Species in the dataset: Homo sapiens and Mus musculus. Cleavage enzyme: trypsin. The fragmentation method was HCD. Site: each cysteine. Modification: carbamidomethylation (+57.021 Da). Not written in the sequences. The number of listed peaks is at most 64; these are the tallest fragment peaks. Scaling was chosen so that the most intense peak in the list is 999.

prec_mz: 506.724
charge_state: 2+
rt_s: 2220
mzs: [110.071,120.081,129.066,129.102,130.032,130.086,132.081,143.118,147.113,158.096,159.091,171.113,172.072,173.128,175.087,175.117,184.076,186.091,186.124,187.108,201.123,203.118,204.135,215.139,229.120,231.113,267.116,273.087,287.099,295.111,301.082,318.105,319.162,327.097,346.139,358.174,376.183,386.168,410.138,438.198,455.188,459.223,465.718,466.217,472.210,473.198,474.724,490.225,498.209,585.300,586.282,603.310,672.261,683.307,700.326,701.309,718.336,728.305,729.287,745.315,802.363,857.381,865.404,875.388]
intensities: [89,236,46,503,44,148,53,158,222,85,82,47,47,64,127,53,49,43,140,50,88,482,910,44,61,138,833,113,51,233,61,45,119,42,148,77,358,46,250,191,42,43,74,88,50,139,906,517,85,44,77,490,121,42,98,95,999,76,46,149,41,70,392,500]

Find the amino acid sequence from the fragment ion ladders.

The precursor sits at m/z 506.724 with charge 2+, so the neutral mass is 1011.433 Da.

y series, C-terminal end first, starting from the mass of water plus a proton (19.018):
y1 147.113: +128.095 = K
y2 204.135: +57.022 = G
y3 319.162: +115.027 = D
y4 376.183: +57.021 = G
y5 490.225: +114.042 = N
y6 603.310: +113.085 = L/I
y7 718.336: +115.026 = D
y8 865.404: +147.068 = F
The whole peptide (MH+) lies 147.04 above the last y ion, matching M(+15.99)

Here is the b series, read from the N-terminus and starting from a proton (1.007):
b2 295.111: +294.104 = possibly F + M(+15.99), or M + Y
b3 410.138: +115.027 = D

It matches M[Oxidation]FDLNGDGK, which is 1011.433 Da by calculation. The mass differences alone cannot distinguish L from I.

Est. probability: 99%
Interpreted peaks:
F immonium 120.081
y1-18 129.102
y1-17 130.086
y1 147.113
NG internal 172.072
y2-18 186.124
y2-17 187.108
DL-28 internal 201.123
y2 204.135
DL internal 229.120
b2-64 231.113
a2 267.116
NGD internal 287.099
b2 295.111
y3 319.162
b3-64 346.139
y4-18 358.174
y4 376.183
b3 410.138
b4-64 459.223
y5-18 472.210
y5-17 473.198
prec-64^2 474.724
y5 490.225
prec-17^2 498.209
y6-18 585.300
y6-17 586.282
y6 603.310
y7-18 700.326
y7-17 701.309
y7 718.336
b7-64 745.315
y8 865.404